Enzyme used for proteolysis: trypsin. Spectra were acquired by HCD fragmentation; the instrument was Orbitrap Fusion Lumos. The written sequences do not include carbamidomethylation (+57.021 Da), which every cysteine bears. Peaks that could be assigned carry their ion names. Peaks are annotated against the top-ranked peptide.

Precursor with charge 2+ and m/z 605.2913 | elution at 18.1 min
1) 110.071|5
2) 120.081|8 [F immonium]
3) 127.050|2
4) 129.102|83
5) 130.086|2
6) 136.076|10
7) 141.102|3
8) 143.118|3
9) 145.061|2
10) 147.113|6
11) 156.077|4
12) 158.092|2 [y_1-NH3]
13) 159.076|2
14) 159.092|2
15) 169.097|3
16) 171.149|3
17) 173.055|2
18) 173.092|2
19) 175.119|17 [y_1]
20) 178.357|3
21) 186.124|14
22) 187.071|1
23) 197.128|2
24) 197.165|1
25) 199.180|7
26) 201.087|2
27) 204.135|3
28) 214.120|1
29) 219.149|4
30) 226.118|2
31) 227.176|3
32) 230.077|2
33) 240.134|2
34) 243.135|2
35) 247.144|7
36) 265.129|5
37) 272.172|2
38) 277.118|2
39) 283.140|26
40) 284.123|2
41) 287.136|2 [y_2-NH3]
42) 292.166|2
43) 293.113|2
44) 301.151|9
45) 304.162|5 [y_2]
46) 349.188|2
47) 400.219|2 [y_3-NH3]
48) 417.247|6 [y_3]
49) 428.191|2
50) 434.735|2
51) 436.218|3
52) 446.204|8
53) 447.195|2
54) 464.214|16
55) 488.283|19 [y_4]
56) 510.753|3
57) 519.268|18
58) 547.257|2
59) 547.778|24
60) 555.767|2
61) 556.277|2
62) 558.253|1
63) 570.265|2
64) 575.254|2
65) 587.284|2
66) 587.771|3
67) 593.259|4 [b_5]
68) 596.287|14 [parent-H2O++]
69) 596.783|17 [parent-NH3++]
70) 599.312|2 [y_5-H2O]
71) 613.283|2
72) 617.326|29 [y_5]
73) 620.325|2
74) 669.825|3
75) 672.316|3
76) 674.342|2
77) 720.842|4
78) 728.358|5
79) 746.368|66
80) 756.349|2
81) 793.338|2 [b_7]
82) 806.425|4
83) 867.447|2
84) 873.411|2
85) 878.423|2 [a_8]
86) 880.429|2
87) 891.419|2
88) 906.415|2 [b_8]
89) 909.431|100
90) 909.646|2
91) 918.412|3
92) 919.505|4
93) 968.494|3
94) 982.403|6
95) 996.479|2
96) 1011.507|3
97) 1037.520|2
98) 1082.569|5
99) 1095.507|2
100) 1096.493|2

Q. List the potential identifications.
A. ETTFNEAIER
How sure: near certain